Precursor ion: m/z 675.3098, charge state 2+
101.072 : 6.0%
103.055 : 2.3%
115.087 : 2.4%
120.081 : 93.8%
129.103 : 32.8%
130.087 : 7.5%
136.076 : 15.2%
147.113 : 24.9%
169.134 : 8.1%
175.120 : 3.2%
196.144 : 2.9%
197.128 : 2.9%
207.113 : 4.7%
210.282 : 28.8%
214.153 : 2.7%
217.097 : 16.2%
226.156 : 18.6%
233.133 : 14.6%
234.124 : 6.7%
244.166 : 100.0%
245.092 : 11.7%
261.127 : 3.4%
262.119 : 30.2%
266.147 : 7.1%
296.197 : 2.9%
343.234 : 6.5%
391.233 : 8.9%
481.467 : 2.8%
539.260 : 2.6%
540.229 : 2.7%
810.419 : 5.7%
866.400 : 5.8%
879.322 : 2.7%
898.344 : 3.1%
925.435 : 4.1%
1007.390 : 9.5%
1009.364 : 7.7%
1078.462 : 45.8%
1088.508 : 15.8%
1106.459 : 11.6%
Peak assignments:
101.072 → imm Q
120.081 → imm F
129.103 → y1-18
130.087 → y1-17
136.076 → imm Y
147.113 → y1
169.134 → VP-28 internal
197.128 → VP internal
226.156 → y2-18
234.124 → a2
244.166 → y2
245.092 → b2-17
262.119 → b2
343.234 → y3
925.435 → y8
1007.390 → b8
1078.462 → a9
1088.508 → y9
1106.459 → b9
Sequence: FNYDSVMQVPK with a sodium ion in place of a proton (+21.982 Da) (unlocalised) - 0.90
Protein match: Large ribosomal subunit protein uL5 (rplE, P12877)
Residues: 20-30
Species: Bacillus subtilis
Measured neutral mass: 1348.605 Da

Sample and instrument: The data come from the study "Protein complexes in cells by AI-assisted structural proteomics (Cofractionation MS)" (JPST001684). Sample: Bacillus subtilis subsp. subtilis str. 168. Experimental condition: strain: 168. Enzyme: trypsin. Instrument used: Q Exactive.